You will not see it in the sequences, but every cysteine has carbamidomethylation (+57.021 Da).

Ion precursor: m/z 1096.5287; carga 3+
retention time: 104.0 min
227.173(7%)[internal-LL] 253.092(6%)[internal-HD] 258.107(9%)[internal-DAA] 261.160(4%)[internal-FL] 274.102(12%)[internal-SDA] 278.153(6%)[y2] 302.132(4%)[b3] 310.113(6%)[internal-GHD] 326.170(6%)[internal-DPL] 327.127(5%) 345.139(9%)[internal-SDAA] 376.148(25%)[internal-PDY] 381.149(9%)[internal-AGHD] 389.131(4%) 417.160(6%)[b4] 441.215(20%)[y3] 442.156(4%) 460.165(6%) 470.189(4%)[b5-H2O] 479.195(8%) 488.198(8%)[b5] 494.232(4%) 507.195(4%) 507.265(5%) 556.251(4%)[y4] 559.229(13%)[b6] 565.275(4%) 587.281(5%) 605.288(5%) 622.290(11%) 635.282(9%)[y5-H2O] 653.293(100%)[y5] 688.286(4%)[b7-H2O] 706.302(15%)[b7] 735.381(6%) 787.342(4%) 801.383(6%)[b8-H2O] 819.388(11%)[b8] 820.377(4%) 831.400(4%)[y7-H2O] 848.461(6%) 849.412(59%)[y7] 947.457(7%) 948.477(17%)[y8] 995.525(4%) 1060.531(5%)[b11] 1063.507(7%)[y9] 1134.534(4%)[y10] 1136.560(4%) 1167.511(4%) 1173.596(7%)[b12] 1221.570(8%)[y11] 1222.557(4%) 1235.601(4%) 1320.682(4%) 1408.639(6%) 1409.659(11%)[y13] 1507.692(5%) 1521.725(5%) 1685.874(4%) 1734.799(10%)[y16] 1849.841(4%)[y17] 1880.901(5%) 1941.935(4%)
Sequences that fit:
- DVSDAAFLLGAIAGHDPLDSTSADVPVPDYMK	99%
Chemical formula: C145H223N35O50S; Theoretical neutral mass: 3286.5704 Da; Precursor error: -1.9 ppm; Share of listed intensity explained: 75%; Bonds covered: 20 of 31; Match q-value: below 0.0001; Precursor neutral mass: 3286.564 Da; Stretches of unproven order: D1-S3, L9-A11, A13-H15, P17-D19, S20-T21, P26-V27, M31-K32

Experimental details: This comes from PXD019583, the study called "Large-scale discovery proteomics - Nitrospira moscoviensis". Sample source (organism): Nitrospira moscoviensis. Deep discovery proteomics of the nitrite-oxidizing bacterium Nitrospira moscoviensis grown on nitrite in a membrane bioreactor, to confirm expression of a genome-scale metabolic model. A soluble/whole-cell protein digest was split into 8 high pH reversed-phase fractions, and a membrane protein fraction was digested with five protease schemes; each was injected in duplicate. Experimental condition: run type: fraction series; strain: M-1; genome: NZ_CP011801.1; material: cells; medium: NOB mineral salts medium with nitrite; setting: membrane bioreactor, steady state; extract: soluble protein fraction, high pH reversed-phase fractionated; fraction: high pH fraction 6. Proteins were subjected to digestion with trypsin. Mass spectrometer: Q Exactive.